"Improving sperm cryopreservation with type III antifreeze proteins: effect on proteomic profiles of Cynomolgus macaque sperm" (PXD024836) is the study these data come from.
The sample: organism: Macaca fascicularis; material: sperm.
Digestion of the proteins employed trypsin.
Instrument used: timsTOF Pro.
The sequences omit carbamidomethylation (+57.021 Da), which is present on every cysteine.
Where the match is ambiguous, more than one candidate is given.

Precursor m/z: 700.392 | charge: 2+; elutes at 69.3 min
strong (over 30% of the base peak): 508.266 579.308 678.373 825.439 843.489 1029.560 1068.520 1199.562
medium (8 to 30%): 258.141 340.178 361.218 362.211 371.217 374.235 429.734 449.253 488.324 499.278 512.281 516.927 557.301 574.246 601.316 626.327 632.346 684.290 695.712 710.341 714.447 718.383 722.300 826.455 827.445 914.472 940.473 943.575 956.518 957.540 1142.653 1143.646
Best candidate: ASVLWENLLAVGK, 90%
Modifications: none; Molecular formula: C65H106N16O18; Share of listed intensity explained: 29%; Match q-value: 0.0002; Measured neutral mass: 1398.769 Da
Ion assignments: 843.489 -> y8, 1029.560 -> y9, 714.447 -> y7, 826.455 -> y8-NH3, 1142.653 -> y10, 258.141 -> b3, 557.301 -> b5, 374.235 -> y4